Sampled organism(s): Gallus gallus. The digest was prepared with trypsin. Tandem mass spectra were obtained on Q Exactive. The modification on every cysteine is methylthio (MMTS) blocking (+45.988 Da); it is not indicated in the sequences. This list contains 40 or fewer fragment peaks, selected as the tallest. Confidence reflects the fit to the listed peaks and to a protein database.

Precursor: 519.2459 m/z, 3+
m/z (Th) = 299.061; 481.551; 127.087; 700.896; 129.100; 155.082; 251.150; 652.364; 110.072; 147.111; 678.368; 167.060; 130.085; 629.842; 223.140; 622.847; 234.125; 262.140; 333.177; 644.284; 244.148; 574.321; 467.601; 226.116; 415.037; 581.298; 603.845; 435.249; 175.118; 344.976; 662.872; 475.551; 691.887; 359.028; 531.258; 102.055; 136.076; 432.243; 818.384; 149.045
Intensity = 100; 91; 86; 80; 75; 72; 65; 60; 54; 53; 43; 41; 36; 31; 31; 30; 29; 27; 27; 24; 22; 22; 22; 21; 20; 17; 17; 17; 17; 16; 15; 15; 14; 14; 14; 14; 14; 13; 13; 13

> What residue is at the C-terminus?
The residue is lysine (K).

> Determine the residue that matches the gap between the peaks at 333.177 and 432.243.
The two peaks differ by 99.066; this matches valine (V), residue mass 99.068.

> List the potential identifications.
LHEDDKEQEVADK (prob. 99%)

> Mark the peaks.
147.111 → y1
262.140 → y2
333.177 → y3
432.243 → y4
818.384 → y7
531.258 → y9²⁺
481.551 → y12³⁺
251.150 → b2
130.085 → y1-NH3
644.284 → y11-H2O²⁺
102.055 → imm E
110.072 → imm H